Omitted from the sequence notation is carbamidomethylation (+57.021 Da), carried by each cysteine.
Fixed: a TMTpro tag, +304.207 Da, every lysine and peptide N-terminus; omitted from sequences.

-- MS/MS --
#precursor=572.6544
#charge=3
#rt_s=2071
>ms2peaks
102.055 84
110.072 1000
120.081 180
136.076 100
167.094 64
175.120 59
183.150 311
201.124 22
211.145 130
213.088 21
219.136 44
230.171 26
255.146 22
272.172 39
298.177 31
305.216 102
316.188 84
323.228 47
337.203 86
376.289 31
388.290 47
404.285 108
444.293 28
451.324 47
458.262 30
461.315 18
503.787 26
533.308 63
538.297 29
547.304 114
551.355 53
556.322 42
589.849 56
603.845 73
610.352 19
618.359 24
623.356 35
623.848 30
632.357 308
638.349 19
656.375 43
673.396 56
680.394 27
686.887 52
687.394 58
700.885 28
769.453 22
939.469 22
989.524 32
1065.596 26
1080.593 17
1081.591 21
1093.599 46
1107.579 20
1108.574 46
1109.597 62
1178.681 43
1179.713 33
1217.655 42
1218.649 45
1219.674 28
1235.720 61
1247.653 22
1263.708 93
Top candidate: RPDLYGSLGHPLS
Confidence in the match: near certain
Other possibilities: none close
Matched intensity: 62%; Bond coverage: 8 of 12; Organism: Mus musculus; Observed mass: 1714.941 Da
Peak assignments: imm. H at 110.072 | imm. Y at 136.076 | int. PL-CO at 183.150 | y2-H2O at 201.124 | int. PL at 211.145 | int. PD at 213.088 | y2 at 219.136 | y3-H2O at 298.177 | intact tag at 305.216 | y3 at 316.188 | b3++ at 337.203 | b1 at 461.315 | b6++ at 503.787 | b7-H2O++ at 538.297 | b7++ at 547.304 | b8++ at 603.845 | y6 at 623.356 | b9-NH3++ at 623.848 | b9++ at 632.357 | b3-NH3 at 656.375 | b3 at 673.396 | b10++ at 700.885 | b4-NH3 at 769.453 | b7 at 1093.599 | b9 at 1263.708

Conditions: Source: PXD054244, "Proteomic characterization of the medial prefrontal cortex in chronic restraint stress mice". The sample originates from Mus musculus. Recorded for this sample: material: medial prefrontal cortex. Cleavage enzyme: trypsin. Spectra from Orbitrap Fusion Lumos.